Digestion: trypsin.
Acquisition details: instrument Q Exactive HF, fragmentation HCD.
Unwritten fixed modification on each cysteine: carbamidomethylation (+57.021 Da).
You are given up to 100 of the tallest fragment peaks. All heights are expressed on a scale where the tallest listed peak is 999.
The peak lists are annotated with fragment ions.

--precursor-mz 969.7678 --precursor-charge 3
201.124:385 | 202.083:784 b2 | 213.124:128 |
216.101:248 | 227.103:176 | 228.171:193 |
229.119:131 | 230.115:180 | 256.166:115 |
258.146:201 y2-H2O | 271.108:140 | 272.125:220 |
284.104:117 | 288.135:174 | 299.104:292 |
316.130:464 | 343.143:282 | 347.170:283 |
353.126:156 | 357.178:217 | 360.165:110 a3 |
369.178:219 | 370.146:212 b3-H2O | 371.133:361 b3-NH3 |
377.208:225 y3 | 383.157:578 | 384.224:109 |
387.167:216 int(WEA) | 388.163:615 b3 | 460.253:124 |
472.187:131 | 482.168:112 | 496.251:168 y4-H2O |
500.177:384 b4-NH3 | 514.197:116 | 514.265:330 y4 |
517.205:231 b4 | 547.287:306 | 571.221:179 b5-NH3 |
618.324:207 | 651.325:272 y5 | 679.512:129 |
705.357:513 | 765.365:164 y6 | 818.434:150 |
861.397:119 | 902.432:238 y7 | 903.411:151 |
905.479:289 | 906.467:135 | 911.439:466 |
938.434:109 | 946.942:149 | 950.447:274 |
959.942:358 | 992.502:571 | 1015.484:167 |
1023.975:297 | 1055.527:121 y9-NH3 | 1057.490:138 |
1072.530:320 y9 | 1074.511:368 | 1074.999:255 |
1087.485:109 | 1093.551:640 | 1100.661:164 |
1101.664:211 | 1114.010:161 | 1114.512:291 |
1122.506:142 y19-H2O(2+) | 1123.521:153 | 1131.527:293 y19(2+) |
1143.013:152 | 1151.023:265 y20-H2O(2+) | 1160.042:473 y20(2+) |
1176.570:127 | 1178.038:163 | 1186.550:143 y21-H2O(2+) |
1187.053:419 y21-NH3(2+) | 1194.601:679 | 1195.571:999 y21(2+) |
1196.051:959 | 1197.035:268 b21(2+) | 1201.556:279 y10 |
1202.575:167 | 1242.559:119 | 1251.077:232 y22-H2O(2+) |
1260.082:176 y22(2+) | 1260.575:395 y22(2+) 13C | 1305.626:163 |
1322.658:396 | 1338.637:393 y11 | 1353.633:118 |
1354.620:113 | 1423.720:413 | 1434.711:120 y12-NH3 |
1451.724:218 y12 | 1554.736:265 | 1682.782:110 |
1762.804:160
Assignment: SNWEAGN(deam)TFTCSVLHEGLHNHHTEK as its M+1 isotope [fair]
Precursor neutral mass: 2906.282 Da (M+1 peak)